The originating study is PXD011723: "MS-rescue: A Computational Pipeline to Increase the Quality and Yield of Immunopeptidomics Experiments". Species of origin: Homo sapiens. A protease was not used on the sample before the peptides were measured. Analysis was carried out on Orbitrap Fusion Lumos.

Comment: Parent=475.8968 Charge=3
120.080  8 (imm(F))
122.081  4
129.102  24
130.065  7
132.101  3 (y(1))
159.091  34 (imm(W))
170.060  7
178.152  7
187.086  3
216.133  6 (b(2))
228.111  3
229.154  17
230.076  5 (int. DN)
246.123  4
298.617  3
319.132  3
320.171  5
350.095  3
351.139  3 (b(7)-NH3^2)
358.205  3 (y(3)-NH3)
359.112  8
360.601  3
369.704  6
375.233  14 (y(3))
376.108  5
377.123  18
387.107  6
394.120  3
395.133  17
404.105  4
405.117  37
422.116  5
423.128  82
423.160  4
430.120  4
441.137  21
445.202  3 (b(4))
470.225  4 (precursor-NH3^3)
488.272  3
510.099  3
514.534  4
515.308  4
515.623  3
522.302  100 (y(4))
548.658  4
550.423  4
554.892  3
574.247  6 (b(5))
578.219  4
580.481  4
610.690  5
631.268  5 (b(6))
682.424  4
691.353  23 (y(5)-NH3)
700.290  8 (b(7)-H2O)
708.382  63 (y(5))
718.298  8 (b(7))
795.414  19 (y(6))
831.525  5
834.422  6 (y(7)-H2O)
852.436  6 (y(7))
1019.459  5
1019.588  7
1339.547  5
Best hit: SKDNEGSWFRSL (secure, 98%)
Calculated mass: 1424.6684 Da | Precursor mass error: +0.1 ppm | Bond coverage: 8 of 11 | From protein: Protein NipSnap homolog 1 (NIPSNAP1, Q9BPW8) | Order not shown by the fragments: S1-K2, D3-N4, R10-S11